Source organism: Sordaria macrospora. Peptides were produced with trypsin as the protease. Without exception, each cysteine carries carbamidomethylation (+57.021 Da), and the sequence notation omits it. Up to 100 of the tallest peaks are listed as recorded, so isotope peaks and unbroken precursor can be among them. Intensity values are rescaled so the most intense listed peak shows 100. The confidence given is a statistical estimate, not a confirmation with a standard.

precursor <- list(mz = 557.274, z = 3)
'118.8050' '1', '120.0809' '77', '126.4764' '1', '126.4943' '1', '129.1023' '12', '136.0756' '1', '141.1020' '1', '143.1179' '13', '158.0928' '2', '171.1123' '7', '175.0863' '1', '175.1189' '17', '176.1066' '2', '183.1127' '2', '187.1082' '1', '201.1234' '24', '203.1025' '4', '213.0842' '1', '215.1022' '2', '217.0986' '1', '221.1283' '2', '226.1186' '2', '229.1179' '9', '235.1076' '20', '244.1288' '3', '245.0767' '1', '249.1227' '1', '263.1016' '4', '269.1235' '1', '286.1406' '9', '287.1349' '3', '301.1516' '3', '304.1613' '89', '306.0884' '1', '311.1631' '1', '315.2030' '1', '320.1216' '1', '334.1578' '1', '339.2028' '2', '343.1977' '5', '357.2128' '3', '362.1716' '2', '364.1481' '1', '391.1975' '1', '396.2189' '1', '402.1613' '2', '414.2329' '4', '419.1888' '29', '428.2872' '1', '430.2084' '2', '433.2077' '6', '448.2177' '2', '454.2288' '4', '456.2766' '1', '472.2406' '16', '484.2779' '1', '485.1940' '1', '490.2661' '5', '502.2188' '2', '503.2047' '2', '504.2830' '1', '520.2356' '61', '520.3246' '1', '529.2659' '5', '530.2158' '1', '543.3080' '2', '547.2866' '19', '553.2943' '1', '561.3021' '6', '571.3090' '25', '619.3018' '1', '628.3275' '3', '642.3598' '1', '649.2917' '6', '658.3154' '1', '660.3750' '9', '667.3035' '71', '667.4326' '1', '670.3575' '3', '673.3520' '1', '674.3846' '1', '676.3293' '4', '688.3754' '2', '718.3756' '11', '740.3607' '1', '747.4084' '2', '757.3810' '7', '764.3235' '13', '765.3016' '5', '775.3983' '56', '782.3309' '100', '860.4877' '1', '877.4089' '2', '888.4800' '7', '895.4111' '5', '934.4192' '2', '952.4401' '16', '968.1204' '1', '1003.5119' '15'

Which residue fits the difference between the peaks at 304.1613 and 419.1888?
Peak-to-peak difference 115.0275; matches aspartate (D), residue mass 115.0269.

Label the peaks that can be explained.
175.1189 y1 +R, 304.1613 y2 +E, 419.1888 y3 +D, 520.2356 y4 +T, 667.3035 y5 +F, 334.1578 y5++, 782.3309 y6 +D, 895.4111 y7 +L, 952.4401 y8 +G, 229.1179 b2 +DL, 357.2128 b3 +K, 472.2406 b4 +D, 571.3090 b5 +V, 718.3756 b6 +F, 775.3983 b7 +G, 888.4800 b8 +L, 1003.5119 b9 +D, 158.0928 y1-NH3, 287.1349 y2-NH3, 402.1613 y3-NH3, 503.2047 y4-NH3, 649.2917 y5-H2O, 764.3235 y6-H2O, 765.3016 y6-NH3, 877.4089 y7-H2O, 934.4192 y8-H2O, 339.2028 b3-H2O, 454.2288 b4-H2O, 553.2943 b5-H2O, 757.3810 b7-H2O, 201.1234 a2, 747.4084 a7, 860.4877 a8, 143.1179 int(GL-CO), 171.1123 int(GL), 187.1082 int(DV-CO), 215.1022 int(DV), 221.1283 int(FT-CO), 235.1076 int(DF-CO), 244.1288 int(KD), 245.0767 int(DE), 249.1227 int(FT), 263.1016 int(DF), 286.1406 int(GLD), 343.1977 int(KDV), 362.1716 int(DVF), 364.1481 int(DFT), 433.2077 int(FGLD), 490.2661 int(KDVF), 120.0809 imm. F

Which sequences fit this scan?
DLKDVFGLDFTDER
Estimated confidence: 99%

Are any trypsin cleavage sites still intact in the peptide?
Missed after K3; count 1.